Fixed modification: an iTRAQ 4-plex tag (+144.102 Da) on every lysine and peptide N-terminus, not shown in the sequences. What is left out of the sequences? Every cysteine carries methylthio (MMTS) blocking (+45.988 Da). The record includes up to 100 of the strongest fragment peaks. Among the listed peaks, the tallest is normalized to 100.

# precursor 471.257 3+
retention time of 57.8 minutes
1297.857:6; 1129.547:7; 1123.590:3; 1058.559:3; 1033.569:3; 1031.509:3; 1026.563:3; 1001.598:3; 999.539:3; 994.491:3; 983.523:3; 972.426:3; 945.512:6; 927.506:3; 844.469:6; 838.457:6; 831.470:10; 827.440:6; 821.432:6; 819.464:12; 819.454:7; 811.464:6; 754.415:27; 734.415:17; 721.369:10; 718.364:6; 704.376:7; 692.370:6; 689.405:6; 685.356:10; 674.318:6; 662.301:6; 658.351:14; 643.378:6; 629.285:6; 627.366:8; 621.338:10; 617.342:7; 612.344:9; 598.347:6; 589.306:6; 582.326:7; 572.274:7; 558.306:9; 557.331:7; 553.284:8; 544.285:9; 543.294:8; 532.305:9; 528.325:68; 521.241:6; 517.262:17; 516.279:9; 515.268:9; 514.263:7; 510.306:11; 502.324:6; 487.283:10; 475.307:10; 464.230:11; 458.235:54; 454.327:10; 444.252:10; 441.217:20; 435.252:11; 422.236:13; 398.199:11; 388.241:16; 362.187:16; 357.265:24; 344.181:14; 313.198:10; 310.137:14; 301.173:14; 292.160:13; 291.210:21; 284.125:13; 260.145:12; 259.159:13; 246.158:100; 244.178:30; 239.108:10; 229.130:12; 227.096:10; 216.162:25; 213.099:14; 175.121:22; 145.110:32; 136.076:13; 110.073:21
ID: VINGPETVPDAR
Certainty: secure, 99%
Mods: only the fixed ones
Formula: C58[13C]3H102N17[15N]O20
Intensity explained: 39%
Bonds covered: 7 of 11
Taxon: Acidithiobacillus ferrooxidans
Order not fixed by the main ion series: N3-G4, P5-E6, T7-V8, P9-D10
Annotated peaks: 145.110 whole tag, 175.121 y1, 229.130 y2-NH3, 244.178 b1, 246.158 y2, 284.125 internal-GPE, 357.265 b2, 441.217 y4-NH3, 458.235 y4, 510.306 b4-H2O, 528.325 b4, 658.351 y6, 754.415 b6, 838.457 b7-NH3, 1033.569 b9-H2O

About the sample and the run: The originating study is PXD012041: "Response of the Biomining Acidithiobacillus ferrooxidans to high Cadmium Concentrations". The sample material stems from Acidithiobacillus ferrooxidans ATCC 53993. Recorded for this sample: strain: ATCC 53993; material: cells; itraq mix: control (114), adapted to 100 mM CdSO4 (115), 60 min shock in 75 mM CdSO4 (116). Enzyme used for proteolysis: trypsin. The instrument in this experiment was TripleTOF 5600.